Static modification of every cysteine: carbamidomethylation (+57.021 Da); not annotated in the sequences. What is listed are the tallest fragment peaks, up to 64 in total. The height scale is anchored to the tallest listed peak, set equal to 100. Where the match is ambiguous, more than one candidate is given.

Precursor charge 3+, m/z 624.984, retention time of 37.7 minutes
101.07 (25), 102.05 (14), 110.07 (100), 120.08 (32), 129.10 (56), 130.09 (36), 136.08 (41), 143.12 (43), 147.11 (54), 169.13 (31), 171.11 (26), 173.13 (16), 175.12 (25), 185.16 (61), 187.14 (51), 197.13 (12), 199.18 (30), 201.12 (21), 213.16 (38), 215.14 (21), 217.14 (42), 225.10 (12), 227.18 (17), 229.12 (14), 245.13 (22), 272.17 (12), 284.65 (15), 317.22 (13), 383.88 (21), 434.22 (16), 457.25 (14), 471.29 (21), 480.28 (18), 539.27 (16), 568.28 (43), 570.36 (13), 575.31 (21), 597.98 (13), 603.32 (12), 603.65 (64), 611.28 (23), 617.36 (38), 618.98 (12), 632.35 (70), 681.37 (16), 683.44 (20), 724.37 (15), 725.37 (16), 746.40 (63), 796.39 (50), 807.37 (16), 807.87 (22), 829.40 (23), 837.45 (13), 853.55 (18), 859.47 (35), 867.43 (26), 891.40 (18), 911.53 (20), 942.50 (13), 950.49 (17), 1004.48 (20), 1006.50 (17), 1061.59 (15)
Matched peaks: 147.11 y1 +K | 317.22 y3 +GI | 480.28 y4 +Y | 859.47 y7 +LEH | 1006.50 y8 +M(ox) | 539.27 y9(2+) +A | 568.28 b5 | 284.65 b5(2+) | 681.37 b6 +L | 796.39 b7 +D | 867.43 b8 +A | 434.22 b8(2+) | 807.37 b14(2+) | 129.10 y1-H2O | 130.09 y1-NH3 | 942.50 y8-CH4SO | 603.65 parent-CH4SO(3+) | 618.98 parent-H2O(3+) | 101.07 imm. Q | 102.05 imm. E | 110.07 imm. H | 136.08 imm. Y
Candidates:
* GREPQLDAM(ox)LEHYGIK (confidence 0.90)
Elemental formula: C81H129N23O26S
Explained intensity: 40%
Observed mass: 1871.930 Da

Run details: enzyme=trypsin. Instrument: Orbitrap Exploris 480, HCD.